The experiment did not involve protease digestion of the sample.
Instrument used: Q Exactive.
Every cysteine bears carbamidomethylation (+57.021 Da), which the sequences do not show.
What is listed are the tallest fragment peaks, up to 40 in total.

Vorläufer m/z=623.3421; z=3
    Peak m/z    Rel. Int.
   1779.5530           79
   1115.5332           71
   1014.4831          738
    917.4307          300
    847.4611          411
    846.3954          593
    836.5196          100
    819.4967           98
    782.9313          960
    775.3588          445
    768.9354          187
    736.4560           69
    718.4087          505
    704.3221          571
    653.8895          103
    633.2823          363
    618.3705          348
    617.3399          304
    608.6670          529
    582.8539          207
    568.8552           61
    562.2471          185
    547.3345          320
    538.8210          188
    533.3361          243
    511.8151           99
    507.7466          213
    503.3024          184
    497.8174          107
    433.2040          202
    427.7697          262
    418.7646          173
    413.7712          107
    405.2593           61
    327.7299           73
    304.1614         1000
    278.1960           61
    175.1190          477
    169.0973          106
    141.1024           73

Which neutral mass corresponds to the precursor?
A neutral mass of 1867.004 Da follows from (m/z − 1.00728) × 3.

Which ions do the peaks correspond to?
175.1190: y1 | 304.1614: y2 | 433.2040: y3 | 562.2471: y4 | 633.2823: y5 | 704.3221: y6 | 775.3588: y7 | 846.3954: y8 | 917.4307: y9 | 1014.4831: y10 | 507.7466: y10^2 | 1115.5332: y11 | 427.7697: b8^2 | 511.8151: b10^2 | 547.3345: b11^2 | 582.8539: b12^2 | 618.3705: b13^2 | 653.8895: b14^2 | 718.4087: b15^2 | 782.9313: b16^2 | 847.4611: b17^2 | 736.4560: b7-17 | 836.5196: b8-18 | 418.7646: b8-18^2 | 503.3024: b10-17^2 | 538.8210: b11-17^2 | 617.3399: p-18^3 | 141.1024: int. PA-28 | 169.0973: int. PA

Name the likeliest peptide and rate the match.
AKRRAVATPAAAAAEEER
Est. probability: 0.99

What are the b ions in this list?
b8, b10, b11, b12, b13, b14, b15, b16 and b17.

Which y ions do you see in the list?
y1, y2, y3, y4, y5, y6, y7, y8, y9, y10 and y11.